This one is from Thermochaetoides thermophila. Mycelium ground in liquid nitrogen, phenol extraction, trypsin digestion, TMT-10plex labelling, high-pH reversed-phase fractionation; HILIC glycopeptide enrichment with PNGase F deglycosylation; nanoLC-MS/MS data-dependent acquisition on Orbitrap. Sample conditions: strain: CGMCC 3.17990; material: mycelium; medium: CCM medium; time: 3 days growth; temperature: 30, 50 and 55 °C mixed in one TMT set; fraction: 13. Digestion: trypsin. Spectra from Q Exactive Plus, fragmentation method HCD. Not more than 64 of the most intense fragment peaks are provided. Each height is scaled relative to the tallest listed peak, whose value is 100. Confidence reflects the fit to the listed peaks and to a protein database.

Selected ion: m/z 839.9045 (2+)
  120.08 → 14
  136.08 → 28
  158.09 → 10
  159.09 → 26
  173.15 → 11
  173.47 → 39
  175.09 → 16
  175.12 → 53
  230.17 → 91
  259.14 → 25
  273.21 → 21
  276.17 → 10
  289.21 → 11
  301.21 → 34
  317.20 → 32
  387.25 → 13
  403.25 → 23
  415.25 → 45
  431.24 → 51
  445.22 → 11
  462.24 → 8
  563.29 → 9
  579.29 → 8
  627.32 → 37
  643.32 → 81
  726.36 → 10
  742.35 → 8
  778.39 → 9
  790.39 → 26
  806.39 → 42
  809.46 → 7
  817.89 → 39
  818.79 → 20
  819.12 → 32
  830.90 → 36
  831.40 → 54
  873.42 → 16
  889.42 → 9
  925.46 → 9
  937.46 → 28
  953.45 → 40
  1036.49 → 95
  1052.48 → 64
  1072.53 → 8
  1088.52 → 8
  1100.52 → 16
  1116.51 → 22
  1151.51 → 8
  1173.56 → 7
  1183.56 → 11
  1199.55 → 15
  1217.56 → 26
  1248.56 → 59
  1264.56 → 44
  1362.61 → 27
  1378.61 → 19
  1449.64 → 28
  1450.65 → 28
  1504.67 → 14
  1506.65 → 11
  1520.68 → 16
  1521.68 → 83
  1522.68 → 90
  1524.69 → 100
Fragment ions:
  175.12 y1 +R
  276.17 y2 +T
  462.24 y3 +W
  563.29 y4 +T
  726.36 y5 +Y
  873.42 y6 +F
  1036.49 y7 +Y
  1151.51 y8 +D
  1248.56 y9 +P
  1362.61 y10 +N
  317.20 b1 +[+229.1629]-S
  431.24 b2 +N
  643.32 b4 +PD
  806.39 b5 +Y
  953.45 b6 +F
  1116.51 b7 +Y
  1217.56 b8 +T
  158.09 y1-NH3
  259.14 y2-NH3
  445.22 y3-NH3
  1199.55 b8-H2O
  289.21 a1
  403.25 a2
  778.39 a5
  925.46 a6
  1088.52 a7
  830.90 p-H2O^2
  831.40 p-NH3^2
  120.08 imm(F)
  136.08 imm(Y)
  159.09 imm(W)
  230.17 cleaved tag
Sequences that fit:
1. [+229.1629]-SNPDYFYTWTR	99%
Matched intensity: 51% | From protein: Glucoamylase (CTHT_0020730, G0S3E5) | Protein positions: 101-111 | Measured neutral mass: 1677.794 Da